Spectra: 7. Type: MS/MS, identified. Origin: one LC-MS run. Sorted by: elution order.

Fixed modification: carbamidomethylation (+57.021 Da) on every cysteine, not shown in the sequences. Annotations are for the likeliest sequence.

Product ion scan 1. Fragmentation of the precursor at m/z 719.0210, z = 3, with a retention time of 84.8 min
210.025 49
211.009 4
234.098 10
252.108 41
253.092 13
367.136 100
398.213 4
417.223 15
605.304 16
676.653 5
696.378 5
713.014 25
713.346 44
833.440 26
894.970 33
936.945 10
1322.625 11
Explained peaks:
* 234.098 = b3-H2O+
* 252.108 = b3+
* 253.092 = internal HD
* 367.136 = b4+
* 398.213 = y3+
* 417.223 = y7++
* 696.378 = y6+
* 713.014 = precursor-H2O+++
* 713.346 = precursor-NH3+++
* 833.440 = y7+
* 894.970 = y15++
* 1322.625 = b12+
Proposed peptides:
  GGHDPYKVYAAYHQAVNHK	90%

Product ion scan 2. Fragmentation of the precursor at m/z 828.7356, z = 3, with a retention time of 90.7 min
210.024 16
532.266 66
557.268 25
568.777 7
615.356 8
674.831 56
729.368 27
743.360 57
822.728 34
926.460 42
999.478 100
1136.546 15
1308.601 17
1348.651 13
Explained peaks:
* 532.266 = b11++
* 557.268 = b5+
* 568.777 = y11++
* 615.356 = y6+
* 674.831 = b14++
* 743.360 = b15++
* 822.728 = precursor-H2O+++
* 926.460 = b10+
* 999.478 = y10+
* 1136.546 = y11+
* 1308.601 = y13+
* 1348.651 = b14+
Proposed peptides:
  RGEVDAGAAVHIGDHPGDDIAGAQR	90%

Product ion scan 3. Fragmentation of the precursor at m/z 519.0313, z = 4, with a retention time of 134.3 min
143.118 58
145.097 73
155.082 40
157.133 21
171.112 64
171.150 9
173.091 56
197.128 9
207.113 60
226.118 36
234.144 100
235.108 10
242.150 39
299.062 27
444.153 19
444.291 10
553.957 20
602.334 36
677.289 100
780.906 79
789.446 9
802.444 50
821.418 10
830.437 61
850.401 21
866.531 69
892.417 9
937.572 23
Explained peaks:
* 143.118 = internal AV-CO
* 145.097 = a2+
* 155.082 = b2-H2O+
* 171.112 = internal AV
* 173.091 = b2+
* 226.118 = b3-H2O+
* 234.144 = y2+
* 242.150 = internal AAV
* 444.153 = internal PCAD
* 553.957 = y15+++
* 677.289 = y6+
* 780.906 = y14++
* 830.437 = y15++
* 892.417 = y8+
Proposed peptides:
  ATAAVVAELKNLSKPCADSK	90%

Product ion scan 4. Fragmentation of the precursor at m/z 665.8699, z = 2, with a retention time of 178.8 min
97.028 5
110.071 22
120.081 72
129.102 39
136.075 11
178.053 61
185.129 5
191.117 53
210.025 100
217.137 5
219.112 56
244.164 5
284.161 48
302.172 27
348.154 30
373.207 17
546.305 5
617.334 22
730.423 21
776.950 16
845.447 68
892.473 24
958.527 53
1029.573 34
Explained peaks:
* 284.161 = b3-H2O+
* 302.172 = b3+
* 373.207 = b4+
* 546.305 = y5+
* 617.334 = y6+
* 730.423 = y7+
* 845.447 = y8+
* 958.527 = y9+
* 1029.573 = y10+
Proposed peptides:
  TSLALDLANLSGR	99%

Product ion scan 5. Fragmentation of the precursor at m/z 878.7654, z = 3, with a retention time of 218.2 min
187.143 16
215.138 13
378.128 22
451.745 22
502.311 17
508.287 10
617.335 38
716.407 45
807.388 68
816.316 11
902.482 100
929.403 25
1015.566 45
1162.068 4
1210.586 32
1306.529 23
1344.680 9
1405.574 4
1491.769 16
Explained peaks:
* 187.143 = a2+
* 215.138 = b2+
* 378.128 = internal FDD
* 451.745 = y7++
* 502.311 = y4+
* 508.287 = y8++
* 617.335 = y5+
* 716.407 = y6+
* 807.388 = y20+++
* 902.482 = y7+
* 1015.566 = y8+
* 1162.068 = y19++
* 1210.586 = y20++
* 1344.680 = y11+
* 1491.769 = y12+
Proposed peptides:
  LTPSNCDELLFDDVIWVDQAKR	90%

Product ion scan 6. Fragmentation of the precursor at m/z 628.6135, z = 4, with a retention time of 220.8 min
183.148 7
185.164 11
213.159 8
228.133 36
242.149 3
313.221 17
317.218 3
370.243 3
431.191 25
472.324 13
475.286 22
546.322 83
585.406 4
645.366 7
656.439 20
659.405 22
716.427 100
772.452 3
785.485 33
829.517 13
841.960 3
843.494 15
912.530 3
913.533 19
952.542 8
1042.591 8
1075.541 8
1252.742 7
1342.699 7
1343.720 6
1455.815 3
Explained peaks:
* 228.133 = b3+
* 242.149 = internal GIA
* 317.218 = y3+
* 370.243 = y4-H2O+
* 431.191 = internal PGFE
* 475.286 = y5+
* 546.322 = y6+
* 645.366 = internal PTLHPV
* 659.405 = y7+
* 716.427 = y8+
* 829.517 = y9+
* 841.960 = b17++
* 952.542 = y19++
* 1252.742 = b13+
* 1455.815 = y15+
Proposed peptides:
  AVGLGPLPTLHPVPGFELGIASAGIK	90%
Looks chimeric with: DDLQEAIALLR [z=2] - y4+ 472.324, y5+ 585.406, y6+ 656.439, y7+ 785.485

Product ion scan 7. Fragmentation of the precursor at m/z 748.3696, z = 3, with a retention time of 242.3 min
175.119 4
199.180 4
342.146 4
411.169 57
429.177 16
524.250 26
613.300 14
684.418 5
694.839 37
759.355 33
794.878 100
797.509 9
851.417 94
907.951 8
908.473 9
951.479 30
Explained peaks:
* 175.119 = y1+
* 342.146 = b3+
* 411.169 = b4-H2O+
* 429.177 = b4+
* 524.250 = b5-H2O+
* 613.300 = y11++
* 694.839 = y12++
* 759.355 = y13++
* 794.878 = y14++
* 851.417 = y15++
* 907.951 = y16++
* 951.479 = y17++
Proposed peptides:
  [Gln->pyro-Glu]-QMVSLLAEYGANRDFSFVGR	90%

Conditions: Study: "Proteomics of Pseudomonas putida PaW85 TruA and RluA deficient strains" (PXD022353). The sample analysed here came from Pseudomonas putida KT2440. Experimental condition: strain: PaW85 (KT2440 isogenic); material: whole cells; genotype: truA deletion; medium: M9 glucose + casamino acids; time: mid-log phase. For digestion, trypsin was used. MS used: LTQ Orbitrap XL.